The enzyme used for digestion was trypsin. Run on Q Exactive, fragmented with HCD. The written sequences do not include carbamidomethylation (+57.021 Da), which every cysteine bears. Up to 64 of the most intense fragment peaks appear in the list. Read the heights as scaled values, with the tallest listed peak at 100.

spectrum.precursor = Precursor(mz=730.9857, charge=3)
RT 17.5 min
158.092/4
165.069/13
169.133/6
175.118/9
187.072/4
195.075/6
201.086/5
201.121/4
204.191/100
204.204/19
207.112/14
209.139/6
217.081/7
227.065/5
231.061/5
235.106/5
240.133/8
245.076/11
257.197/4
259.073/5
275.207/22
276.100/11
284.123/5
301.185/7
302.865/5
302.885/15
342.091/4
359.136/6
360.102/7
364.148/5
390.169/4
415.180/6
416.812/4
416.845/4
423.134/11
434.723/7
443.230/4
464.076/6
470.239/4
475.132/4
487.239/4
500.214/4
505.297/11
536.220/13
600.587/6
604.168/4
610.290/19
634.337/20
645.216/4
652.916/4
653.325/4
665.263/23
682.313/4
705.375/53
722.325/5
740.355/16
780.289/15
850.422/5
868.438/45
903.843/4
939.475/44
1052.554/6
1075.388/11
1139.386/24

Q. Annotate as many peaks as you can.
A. {"275.207": "y2", "505.297": "y4", "634.337": "y5", "705.375": "y6", "868.438": "y7", "434.723": "y7^2", "939.475": "y8", "470.239": "y8^2", "1052.554": "y9", "276.100": "b2", "423.134": "b3", "536.220": "b4", "665.263": "b5", "780.289": "b6", "1139.386": "b9", "257.197": "y2-H2O", "850.422": "y7-H2O", "259.073": "b2-NH3", "359.136": "b3-CH4SO", "1075.388": "b9-CH4SO", "201.086": "AE internal", "207.112": "AY-CO internal", "217.081": "ED-CO internal", "227.065": "ED-H2O internal", "231.061": "DD internal", "235.106": "AY internal", "245.076": "ED internal", "342.091": "DED-H2O internal", "360.102": "DED internal", "364.148": "YAE internal", "390.169": "M(+15.99)LE internal", "415.180": "DDLA internal", "475.132": "DEDD internal"}

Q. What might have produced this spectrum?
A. M(+15.99)QM(+15.99)LEDEDDLAYAETEKK
Est. probability: 99%
Lower-ranked matches: -

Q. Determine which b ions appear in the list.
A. b2, b3, b4, b5, b6 and b9.

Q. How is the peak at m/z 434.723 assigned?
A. The peak at m/z 434.723 is assigned to y7^2, which represents the last 7 residues (YAETEKK), charge 2+.

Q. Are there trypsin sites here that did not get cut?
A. The count is 1, after K17.